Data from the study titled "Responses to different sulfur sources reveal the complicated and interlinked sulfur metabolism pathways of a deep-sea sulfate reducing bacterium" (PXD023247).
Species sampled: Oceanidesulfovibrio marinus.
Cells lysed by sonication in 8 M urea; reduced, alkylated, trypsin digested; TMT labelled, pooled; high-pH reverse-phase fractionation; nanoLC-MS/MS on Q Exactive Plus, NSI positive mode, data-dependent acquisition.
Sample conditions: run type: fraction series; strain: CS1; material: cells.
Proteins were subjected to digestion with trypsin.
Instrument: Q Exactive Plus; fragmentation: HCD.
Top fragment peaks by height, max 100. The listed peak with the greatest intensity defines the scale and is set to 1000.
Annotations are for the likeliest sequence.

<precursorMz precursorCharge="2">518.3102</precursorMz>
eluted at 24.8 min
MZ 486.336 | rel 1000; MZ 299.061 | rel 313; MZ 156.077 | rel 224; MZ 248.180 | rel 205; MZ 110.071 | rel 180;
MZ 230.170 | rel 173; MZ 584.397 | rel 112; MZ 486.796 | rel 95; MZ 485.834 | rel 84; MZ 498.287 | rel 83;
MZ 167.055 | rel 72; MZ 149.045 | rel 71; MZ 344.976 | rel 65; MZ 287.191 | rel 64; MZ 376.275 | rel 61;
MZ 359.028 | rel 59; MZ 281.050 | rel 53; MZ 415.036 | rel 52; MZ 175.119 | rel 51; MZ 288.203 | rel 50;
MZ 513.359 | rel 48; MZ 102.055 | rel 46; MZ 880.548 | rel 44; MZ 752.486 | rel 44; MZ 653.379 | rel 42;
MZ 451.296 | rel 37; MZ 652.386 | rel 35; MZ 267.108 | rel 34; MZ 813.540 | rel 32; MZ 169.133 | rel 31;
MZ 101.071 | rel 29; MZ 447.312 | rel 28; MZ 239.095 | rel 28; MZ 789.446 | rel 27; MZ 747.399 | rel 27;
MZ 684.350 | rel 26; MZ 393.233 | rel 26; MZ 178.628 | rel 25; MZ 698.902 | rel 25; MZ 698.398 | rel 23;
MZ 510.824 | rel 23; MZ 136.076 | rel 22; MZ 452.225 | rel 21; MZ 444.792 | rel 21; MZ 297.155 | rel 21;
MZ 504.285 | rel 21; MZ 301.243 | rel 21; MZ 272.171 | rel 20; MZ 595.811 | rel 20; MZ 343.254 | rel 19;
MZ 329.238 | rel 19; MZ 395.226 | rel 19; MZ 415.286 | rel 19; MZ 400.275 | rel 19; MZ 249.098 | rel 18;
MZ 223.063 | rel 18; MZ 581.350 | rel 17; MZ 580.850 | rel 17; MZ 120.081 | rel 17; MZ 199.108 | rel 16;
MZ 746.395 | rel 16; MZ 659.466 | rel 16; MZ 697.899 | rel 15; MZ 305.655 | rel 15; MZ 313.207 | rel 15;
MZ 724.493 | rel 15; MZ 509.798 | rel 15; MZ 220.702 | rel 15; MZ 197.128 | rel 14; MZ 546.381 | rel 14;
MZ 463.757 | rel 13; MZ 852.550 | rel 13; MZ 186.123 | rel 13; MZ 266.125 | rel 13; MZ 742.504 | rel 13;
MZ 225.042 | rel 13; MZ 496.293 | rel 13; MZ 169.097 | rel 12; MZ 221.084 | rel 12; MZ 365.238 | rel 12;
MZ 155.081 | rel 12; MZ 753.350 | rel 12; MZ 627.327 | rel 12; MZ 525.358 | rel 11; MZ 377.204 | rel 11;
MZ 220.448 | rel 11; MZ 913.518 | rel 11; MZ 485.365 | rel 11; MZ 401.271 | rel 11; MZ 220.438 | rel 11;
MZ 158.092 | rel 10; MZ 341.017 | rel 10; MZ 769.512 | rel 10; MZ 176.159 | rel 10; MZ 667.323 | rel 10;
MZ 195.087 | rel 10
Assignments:
  156.077 y1
  452.225 y4
  343.254 b1
  400.275 b2
  513.359 b3
  584.397 b4
  752.486 b6
  880.548 b7
  266.125 y2-H2O
  267.108 y2-NH3
  485.365 a3
  724.493 a6
  852.550 a7
  509.798 p-NH3++
  101.071 immonium Q
  110.071 immonium H
  230.170 tag ion
Proposed sequence: [TMT6plex]-IGLAPAQH
Match confidence: 0.98
Molecular formula: C44[13C]4H79N12[15N]O12 | Precursor error: -1.7 ppm | Bonds covered: 6 of 7 | Protein: Diaminopimelate epimerase (dapF, A0A6P1ZCQ3) | Position in protein: 85-92 | Neutral mass: 1034.606 Da